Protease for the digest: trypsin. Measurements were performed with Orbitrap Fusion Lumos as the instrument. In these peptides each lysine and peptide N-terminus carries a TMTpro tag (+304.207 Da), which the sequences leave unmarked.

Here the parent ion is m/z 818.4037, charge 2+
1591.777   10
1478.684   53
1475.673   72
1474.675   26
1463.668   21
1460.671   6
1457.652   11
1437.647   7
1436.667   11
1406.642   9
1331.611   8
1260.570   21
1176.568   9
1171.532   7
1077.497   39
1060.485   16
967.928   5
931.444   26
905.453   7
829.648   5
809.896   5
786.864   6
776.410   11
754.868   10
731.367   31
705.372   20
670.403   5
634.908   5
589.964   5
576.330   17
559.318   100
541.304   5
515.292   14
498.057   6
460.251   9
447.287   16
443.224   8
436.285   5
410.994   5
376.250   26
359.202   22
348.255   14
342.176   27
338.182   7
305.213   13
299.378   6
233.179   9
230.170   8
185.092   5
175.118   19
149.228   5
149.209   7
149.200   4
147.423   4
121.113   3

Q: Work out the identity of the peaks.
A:
| m/z | ion |
|---|---|
| 175.118 | y1 |
| 359.202 | y3 |
| 460.251 | y4 |
| 559.318 | y5 |
| 731.367 | y7 |
| 931.444 | y9 |
| 1060.485 | y10 |
| 1260.570 | y12 |
| 376.250 | b1 |
| 447.287 | b2 |
| 576.330 | b3 |
| 705.372 | b4 |
| 776.410 | b5 |
| 905.453 | b6 |
| 1077.497 | b8 |
| 1176.568 | b9 |
| 342.176 | y3-NH3 |
| 443.224 | y4-NH3 |
| 541.304 | y5-H2O |
| 348.255 | a1 |
| 809.896 | p-NH3^2 |
| 185.092 | int PS |
| 305.213 | tag ion |

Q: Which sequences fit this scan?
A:
- AAEEAEGDVTPSR (strong, 90%)